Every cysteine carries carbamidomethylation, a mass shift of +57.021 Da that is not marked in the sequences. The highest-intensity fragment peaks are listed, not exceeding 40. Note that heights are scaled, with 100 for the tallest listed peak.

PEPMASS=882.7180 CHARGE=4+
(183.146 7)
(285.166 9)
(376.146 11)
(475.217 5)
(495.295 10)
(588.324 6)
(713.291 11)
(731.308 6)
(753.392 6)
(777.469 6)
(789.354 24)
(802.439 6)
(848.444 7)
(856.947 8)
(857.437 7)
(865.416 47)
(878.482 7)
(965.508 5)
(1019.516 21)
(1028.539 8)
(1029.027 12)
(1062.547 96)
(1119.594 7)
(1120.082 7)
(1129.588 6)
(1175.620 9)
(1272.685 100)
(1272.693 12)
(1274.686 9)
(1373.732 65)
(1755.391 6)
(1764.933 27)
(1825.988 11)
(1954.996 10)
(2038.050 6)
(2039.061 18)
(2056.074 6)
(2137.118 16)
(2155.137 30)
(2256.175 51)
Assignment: RQPLGPKPGFM[Oxidation]VEGTTIETVTPIPYDVVNDLK
P(correct): 90%
Calculated monoisotopic mass: 3526.8382 Da
Backbone bonds with an ion: 14 of 31
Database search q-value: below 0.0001
Precursor neutral mass: 3526.843 Da
Fragment ions:
588.324 y5
802.439 y7 +DV
965.508 y8 +Y
1062.547 y9 +P
1175.620 y10 +I
1272.685 y11 +P
1373.732 y12 +T
285.166 b2 +RQ
495.295 b4 +PL
777.469 b7 +GPK
856.947 b16^2
1825.988 b17 +I
1954.996 b18 +E
2056.074 b19 +T
1028.539 b19^2
2155.137 b20 +V
2256.175 b21 +T
1029.027 y19-H2O^2
848.444 b16-NH3^2
2038.050 b19-H2O
2039.061 b19-NH3
1019.516 b19-H2O^2
2137.118 b20-H2O
1119.594 b21-H2O^2
1120.082 b21-NH3^2
475.217 int PYDV

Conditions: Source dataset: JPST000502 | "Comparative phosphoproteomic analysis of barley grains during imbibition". Sample details: organism: Hordeum vulgare; strain: Golden Promise; material: embryo; extract: phosphopeptide enrichment (HAMMOC, titania). The protein sample was treated with trypsin for digestion. Instrument of acquisition: TripleTOF 5600.